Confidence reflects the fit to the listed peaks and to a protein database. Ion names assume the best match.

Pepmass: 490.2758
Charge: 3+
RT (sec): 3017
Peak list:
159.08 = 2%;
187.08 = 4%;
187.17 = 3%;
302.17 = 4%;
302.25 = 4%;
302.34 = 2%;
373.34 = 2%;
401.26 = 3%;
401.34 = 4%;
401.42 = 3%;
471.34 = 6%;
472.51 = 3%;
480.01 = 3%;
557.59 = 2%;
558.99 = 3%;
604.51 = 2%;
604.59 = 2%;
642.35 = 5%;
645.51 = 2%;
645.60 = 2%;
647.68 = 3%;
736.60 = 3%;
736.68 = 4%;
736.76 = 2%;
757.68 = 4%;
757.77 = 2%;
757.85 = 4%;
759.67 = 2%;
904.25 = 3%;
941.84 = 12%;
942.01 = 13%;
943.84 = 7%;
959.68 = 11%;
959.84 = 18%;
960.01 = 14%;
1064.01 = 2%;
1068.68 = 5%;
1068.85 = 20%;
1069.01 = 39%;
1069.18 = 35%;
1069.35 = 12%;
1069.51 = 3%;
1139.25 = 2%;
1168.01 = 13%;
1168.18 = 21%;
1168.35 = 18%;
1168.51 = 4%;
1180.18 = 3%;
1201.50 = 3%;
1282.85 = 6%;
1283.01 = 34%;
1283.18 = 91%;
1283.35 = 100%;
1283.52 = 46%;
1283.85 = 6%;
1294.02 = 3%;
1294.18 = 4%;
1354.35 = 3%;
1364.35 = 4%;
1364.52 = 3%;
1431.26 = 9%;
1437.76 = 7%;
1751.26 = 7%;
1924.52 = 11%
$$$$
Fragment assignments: nothing assigned
Proposed peptide: unassigned
Observed mass: 1467.806 Da

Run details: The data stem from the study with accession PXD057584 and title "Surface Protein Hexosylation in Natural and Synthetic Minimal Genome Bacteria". Species in the dataset: Mycoplasmoides genitalium G37 and Mycoplasma mycoides subsp. capri str. GM12. Sample details: strain: JCVI-Syn3A; material: membrane-enriched cell fraction; genotype: synthetic minimal genome; medium: SP4 medium with 3 mg/mL maltose; time: stationary phase; extract: trypsin/Lys-C digest, C18 cleanup. Proteolytic enzyme: trypsin. Recorded on LTQ Orbitrap Velos Pro. Expect fragment mass errors of up to 0.5 m/z.